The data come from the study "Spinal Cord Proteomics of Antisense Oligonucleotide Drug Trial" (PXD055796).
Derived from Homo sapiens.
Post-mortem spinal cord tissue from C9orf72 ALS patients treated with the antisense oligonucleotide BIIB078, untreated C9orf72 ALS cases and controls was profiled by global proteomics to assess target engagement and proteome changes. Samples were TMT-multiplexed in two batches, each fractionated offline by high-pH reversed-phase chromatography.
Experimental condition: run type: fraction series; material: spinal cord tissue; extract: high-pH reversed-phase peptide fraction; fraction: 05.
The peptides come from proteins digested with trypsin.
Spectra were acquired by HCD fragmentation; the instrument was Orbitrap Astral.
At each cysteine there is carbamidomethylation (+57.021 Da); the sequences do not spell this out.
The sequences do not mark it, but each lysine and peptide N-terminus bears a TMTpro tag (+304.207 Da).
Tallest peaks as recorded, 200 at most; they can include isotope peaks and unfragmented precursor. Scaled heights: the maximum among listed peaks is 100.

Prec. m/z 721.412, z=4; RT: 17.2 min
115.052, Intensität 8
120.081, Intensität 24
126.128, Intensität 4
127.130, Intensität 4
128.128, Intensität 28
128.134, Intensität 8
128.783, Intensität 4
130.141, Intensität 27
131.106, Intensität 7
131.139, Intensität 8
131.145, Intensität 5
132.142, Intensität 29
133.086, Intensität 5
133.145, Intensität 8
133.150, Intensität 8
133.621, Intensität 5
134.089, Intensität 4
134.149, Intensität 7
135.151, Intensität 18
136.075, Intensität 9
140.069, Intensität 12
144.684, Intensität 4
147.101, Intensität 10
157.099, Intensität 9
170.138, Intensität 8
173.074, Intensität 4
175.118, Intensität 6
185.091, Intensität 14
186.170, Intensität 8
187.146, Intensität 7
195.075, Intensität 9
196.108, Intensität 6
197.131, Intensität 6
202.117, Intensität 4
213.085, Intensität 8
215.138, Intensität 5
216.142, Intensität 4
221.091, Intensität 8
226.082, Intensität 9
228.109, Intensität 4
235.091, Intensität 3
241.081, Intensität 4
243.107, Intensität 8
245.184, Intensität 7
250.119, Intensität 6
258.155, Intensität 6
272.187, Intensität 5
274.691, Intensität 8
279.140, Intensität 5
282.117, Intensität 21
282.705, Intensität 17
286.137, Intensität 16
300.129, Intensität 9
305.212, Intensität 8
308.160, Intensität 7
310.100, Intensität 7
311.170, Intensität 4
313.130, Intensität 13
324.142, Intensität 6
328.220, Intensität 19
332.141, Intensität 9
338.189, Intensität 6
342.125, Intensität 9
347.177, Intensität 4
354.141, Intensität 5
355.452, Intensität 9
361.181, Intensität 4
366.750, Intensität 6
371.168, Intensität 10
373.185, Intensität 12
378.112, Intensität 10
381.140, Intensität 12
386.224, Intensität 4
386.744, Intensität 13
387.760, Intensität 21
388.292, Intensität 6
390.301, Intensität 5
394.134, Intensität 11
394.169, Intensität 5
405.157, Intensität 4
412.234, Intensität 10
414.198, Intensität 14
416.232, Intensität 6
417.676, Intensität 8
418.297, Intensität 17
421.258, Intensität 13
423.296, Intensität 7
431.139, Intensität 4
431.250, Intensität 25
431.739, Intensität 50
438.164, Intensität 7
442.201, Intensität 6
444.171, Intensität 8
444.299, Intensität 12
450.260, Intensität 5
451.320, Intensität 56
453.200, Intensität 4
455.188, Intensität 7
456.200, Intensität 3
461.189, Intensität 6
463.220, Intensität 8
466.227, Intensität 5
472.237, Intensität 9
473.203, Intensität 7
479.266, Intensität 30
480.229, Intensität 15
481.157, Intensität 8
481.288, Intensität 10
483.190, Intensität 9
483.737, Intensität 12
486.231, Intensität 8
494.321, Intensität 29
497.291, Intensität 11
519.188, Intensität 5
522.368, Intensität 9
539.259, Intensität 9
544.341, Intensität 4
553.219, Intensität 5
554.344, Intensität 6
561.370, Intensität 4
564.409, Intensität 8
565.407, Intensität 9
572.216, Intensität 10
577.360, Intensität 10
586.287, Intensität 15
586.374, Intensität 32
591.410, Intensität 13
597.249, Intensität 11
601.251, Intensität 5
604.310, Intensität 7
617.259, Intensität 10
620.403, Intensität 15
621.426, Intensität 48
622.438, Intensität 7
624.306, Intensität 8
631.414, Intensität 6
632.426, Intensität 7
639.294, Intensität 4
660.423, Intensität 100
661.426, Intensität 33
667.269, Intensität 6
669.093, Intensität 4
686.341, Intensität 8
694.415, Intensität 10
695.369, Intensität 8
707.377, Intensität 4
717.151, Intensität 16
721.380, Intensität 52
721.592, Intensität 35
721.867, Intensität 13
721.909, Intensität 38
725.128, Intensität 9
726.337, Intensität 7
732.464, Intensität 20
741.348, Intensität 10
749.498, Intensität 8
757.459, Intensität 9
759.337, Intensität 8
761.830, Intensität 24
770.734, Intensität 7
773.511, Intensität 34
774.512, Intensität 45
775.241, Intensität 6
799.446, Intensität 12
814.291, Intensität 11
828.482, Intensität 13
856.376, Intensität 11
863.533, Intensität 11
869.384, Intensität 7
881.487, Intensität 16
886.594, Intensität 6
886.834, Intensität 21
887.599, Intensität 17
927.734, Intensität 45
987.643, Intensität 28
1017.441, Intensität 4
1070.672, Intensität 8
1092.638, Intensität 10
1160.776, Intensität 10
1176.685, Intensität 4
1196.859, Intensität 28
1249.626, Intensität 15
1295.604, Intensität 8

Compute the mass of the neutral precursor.
The m/z less the proton mass (1.00728), all multiplied by 4, is 2881.619 Da.

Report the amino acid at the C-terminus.
It is lysine (K).

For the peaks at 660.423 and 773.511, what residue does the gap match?
The separation is 113.088, consistent with leucine or isoleucine (L/I) at residue mass 113.084.

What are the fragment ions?
y1 +K 451.320
y2 +I 564.409
y2++ 282.705
y3 +G 621.426
y4 +Q 749.498
y5 +N 863.533
y7 +TQ 1092.638
b1 +L 418.297
b3 +LE 660.423
b4 +I 773.511
b5 +I 886.594
b6 +T 987.643
y4-NH3 732.464
b7-H2O 1070.672
a1 390.301
a3 632.426
parent-NH3++++ 717.151
int. NQG 300.129
int. QNQ 371.168
int. ETET 461.189
int. ETQN 473.203
reporter 126.128
reporter 127.130
reporter 128.128
reporter 128.134
reporter 130.141
reporter 131.139
reporter 131.145
reporter 132.142
reporter 133.145
reporter 133.150
reporter 134.149
reporter 135.151
b3 iso1 661.426

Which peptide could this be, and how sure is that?
LLEIITTTIEETETQNQGIK
Estimated probability: 0.99
Other possibilities: n/a

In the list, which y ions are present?
y1, y2, y3, y4, y5 and y7.

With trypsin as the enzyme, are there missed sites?
Missed sites: 0.

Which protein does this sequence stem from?
Epiplakin (EPPK1, P58107), residues 1827 to 1846.